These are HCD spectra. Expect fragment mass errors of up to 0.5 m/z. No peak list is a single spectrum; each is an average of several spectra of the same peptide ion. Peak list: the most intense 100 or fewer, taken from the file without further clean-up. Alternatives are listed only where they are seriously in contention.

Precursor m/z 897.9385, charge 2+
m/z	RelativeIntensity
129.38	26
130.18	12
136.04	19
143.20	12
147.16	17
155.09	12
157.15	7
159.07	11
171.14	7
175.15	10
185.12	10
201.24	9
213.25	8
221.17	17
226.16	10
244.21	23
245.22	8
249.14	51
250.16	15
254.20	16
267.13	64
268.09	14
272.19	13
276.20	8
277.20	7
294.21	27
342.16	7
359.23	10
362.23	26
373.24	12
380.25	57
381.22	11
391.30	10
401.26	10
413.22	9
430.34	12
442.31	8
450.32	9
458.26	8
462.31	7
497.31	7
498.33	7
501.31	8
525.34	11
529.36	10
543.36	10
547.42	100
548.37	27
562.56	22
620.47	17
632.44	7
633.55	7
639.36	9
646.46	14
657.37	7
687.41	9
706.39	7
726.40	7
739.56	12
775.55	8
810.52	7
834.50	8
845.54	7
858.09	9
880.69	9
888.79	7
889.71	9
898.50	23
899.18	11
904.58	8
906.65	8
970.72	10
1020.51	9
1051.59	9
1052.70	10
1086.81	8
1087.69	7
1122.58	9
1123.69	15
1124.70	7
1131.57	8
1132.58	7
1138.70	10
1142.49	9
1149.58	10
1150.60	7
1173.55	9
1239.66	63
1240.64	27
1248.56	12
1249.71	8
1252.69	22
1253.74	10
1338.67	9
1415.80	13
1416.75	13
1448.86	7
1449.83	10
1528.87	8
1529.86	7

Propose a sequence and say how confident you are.
EHLYNSFEEVPGVFK
Estimated probability: 0.99

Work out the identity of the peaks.
547.42  y(5)
267.13  b(2)
380.25  b(3)
249.14  b(2)-18
548.37  y(5) M+1
294.21  y(2)
362.23  b(3)-18
1252.69  y(11)
136.04  immonium Y
147.16  y(1)
646.46  y(6)
1415.80  y(12)
1416.75  y(12) M+1
1248.56  b(10)
381.22  b(3) M+1
525.34  b(4)-18
529.36  y(5)-18
543.36  b(4)
1138.70  y(10)
1253.74  y(11) M+1
1149.58  b(9)
1051.59  y(9)
639.36  b(5)-18
450.32  y(4)
1020.51  b(8)
904.58  y(8)
775.55  y(7)
1528.87  y(13)
276.20  y(2)-18
1249.71  b(10) M+1
1131.57  b(9)-18
657.37  b(5)
1150.60  b(9) M+1
1529.86  y(13) M+1
726.40  b(6)-18

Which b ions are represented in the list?
b2, b3, b4, b5, b8, b9 and b10.

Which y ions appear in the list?
y1, y2, y4, y5, y6, y7, y8, y9, y10, y11, y12 and y13.